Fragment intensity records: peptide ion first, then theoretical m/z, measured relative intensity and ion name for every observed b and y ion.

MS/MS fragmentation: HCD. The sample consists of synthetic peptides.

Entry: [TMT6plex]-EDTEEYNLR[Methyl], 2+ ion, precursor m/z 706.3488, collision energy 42
[1223.563,20][b8] [1110.479,160][b7]
[1053.485,90][y8] [996.436,190][b6]
[938.458,220][y7] [837.410,50][y6]
[833.373,690][b5] [708.367,140][y5]
[704.330,510][b4] [579.325,210][y4]
[575.287,250][b3] [474.240,560][b2]
[416.262,60][y3] [359.213,250][b1]
[302.219,130][y2] [189.135,1000][y1]

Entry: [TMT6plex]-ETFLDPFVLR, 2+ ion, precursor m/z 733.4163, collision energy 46
[1079.561,10][b7] [932.493,10][b6]
[835.440,520][b5] [720.413,110][b4]
[631.393,1000][y5] [607.329,330][b3]
[534.340,30][y4] [460.260,270][b2]
[387.271,40][y3] [359.213,300][b1]
[316.200,20][y5++] [288.203,90][y2]
[175.119,510][y1]

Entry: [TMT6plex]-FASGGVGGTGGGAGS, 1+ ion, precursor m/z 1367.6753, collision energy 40
[1134.574,20][b12] [1077.553,20][b11]
[1020.531,20][b10] [963.510,20][b9]
[862.462,80][b8] [805.441,130][b7]
[748.419,120][b6] [649.351,750][b5]
[592.329,410][b4] [535.308,330][b3]
[448.276,530][b2] [405.173,10][y6]
[377.239,1000][b1] [234.108,10][y3]
[163.071,20][y2]

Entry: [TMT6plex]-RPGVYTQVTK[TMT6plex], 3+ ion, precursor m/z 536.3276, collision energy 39
[1231.700,20][b9] [1221.704,20][y9]
[1130.652,20][b8] [1031.583,90][b7]
[968.561,30][y6] [903.525,70][b6]
[805.498,100][y5] [802.477,40][b5]
[704.450,160][y4] [639.414,50][b4]
[616.353,50][b9++] [576.392,530][y3]
[565.830,150][b8++] [540.346,20][b3]
[516.295,600][b7++] [477.323,1000][y2]
[452.266,130][b6++] [401.742,130][b5++]
[386.271,120][b1] [376.276,370][y1]
[320.211,80][b4++] [270.676,50][b3++]
[239.165,30][y2++] [193.639,50][b1++]

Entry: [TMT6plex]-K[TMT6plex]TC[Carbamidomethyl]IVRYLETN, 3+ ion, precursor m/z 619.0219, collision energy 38
[1268.630,135][y10] [862.003,108][b10++]
[848.506,351][b3] [811.479,459][b9++]
[795.400,81][y6] [746.957,135][b8++]
[690.415,135][b7++] [608.884,216][b6++]
[587.428,216][b1] [530.833,648][b5++]
[481.299,892][b4++] [424.757,541][b3++]
[344.742,189][b2++] [294.218,595][b1++]
[234.108,567][y2] [133.061,1000][y1]

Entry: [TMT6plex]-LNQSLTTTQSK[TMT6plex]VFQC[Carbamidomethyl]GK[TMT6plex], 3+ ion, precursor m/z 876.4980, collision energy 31
[1143.120,500][y16++] [1022.069,167][y14++]
[1018.083,167][b14++] [967.523,333][y6]
[954.054,333][b13++] [922.011,167][y12++]
[880.520,500][b12++] [871.487,1000][y11++]
[868.455,667][y5] [830.985,500][b11++]
[785.472,167][b5] [721.386,333][y4]
[706.410,167][y8++] [672.388,167][b4]
[593.328,333][y3] [585.356,167][b3]
[433.297,167][y2] [376.276,167][y1]
[343.254,333][b1]

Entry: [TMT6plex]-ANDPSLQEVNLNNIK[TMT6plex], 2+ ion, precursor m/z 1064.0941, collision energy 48
[1084.547,30][b8] [955.505,70][b7]
[827.446,70][b6] [799.459,60][y12++]
[717.446,30][y4] [714.362,170][b5]
[627.330,30][b4] [603.403,40][y3]
[530.277,1000][b3] [489.360,80][y2]
[415.250,270][b2] [376.276,230][y1]
[301.207,260][b1]

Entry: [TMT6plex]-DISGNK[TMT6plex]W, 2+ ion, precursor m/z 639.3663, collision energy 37
[933.536,630][y6] [820.451,760][y5]
[733.419,680][y4] [716.378,310][b5]
[676.398,90][y3] [602.335,90][b4]
[562.355,250][y2] [545.313,360][b3]
[537.321,330][b6++] [458.281,410][b2]
[345.197,1000][b1] [205.097,120][y1]

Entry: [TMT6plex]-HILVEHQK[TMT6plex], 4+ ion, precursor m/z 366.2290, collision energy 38
[821.508,50][b5] [770.436,30][y4]
[692.466,40][b4] [641.393,70][y3]
[593.397,160][b3] [504.334,420][y2]
[491.798,20][y6++] [480.313,300][b2]
[435.256,40][y5++] [385.722,30][y4++]
[376.276,550][y1] [367.229,1000][b1]
[321.200,260][y3++] [297.202,70][b3++]
[240.660,40][b2++] [184.118,130][b1++]